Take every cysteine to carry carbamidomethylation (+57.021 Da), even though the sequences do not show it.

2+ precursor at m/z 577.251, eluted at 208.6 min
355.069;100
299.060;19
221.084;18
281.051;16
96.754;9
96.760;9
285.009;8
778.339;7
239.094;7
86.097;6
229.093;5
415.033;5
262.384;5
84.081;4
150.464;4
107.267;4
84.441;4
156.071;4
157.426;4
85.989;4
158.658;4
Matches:
- NNFPASDTCK, low, 60%
- none of these, low, 40%
Precursor neutral mass: 1152.487 Da
Annotated peaks:
778.34 → y7
229.09 → b2
84.08 → K-NH3 immonium

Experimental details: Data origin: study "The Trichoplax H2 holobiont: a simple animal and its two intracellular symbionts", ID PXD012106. Sample from Trichoplax sp. H2. FASP digestion of pooled Trichoplax (10 or 30 animals), 0.8-3 ug peptide, nanoLC 75 cm C18 column with 460 min gradient, Q Exactive Plus. Sample conditions: material: whole animals. Proteolytic enzyme: trypsin. Fragmentation type: HCD.